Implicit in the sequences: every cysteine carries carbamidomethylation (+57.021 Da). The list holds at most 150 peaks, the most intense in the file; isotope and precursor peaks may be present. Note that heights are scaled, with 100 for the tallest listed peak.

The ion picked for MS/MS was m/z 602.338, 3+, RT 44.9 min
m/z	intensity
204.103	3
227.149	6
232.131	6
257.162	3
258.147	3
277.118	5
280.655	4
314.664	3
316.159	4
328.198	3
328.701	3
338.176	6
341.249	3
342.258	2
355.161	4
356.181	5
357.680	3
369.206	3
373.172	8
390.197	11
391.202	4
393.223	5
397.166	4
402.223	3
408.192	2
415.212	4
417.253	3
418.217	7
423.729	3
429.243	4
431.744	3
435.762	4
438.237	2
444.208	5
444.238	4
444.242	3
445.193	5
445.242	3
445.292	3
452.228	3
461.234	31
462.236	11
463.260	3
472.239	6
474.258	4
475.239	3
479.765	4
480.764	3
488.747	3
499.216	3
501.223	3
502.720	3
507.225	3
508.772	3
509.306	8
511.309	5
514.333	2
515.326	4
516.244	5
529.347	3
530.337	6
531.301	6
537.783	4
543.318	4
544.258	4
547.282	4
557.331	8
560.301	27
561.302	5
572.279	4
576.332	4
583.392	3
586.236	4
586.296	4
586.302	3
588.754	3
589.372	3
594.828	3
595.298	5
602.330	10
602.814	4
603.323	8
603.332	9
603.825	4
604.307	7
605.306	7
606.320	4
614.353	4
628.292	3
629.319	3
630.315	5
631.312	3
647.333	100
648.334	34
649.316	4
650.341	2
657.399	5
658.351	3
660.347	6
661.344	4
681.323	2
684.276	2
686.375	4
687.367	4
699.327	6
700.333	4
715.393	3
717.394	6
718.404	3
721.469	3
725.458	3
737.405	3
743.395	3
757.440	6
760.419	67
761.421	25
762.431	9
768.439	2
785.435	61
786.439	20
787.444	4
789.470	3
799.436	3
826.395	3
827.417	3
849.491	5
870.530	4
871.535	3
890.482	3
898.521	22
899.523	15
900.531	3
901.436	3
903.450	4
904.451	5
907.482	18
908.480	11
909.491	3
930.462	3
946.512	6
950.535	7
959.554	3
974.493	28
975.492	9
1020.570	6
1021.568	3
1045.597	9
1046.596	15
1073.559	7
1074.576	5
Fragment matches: 647.333 [y6], 760.419 [y7], 785.435 [b7], 648.334 [y6 13C], 461.234 [y4], 560.301 [y5], 761.421 [y7 13C], 898.521 [b8], 786.439 [b7 13C], 907.482 [y8], 899.523 [b8 13C], 908.480 [y8 13C], 390.197 [y3], 462.236 [y4 13C], 1045.597 [b9], 557.331 [b5], 373.172 [y3-NH3], 1020.570 [y9], 757.440 [a7], 444.208 [y4-NH3], 561.302 [y5 13C], 393.223 [b7 2+], 391.202 [y3 13C], 870.530 [a8], 280.655 [y5 2+], 787.444 [b7 13C2], 614.353 [b11-H2O 2+], 257.162 [y2-H2O], 258.147 [y2-NH3], 444.242 [b4], 743.395 [y7-NH3], 900.531 [b8 13C2], 871.535 [a8 13C], 328.701 [b6 2+], 629.319 [y6-H2O], 909.491 [y8 13C2], 1021.568 [y9 13C]
Call: LKSDLVELFLSVADQK
ID confidence: confident
Modifications: none; Calculated monoisotopic mass: 1803.9982 Da; Source protein: Phosphoribosylamine--glycine ligase (purD, A0A444W1U9)
Likely co-fragmented peptide: FKAGAELEGAVN, 2+, precursor 603.31. Ions: 604.307 [b6], 717.394 [b7], 903.450 [b9], 974.493 [b10], 1073.559 [b11]

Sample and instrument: The origin of the sample is Flavobacterium sp. F52. Sample conditions: strain: DSM2064 (UW101); material: whole cells; medium: minimal A medium with glucose. The peptides come from proteins digested with trypsin. The instrument used was Orbitrap Fusion.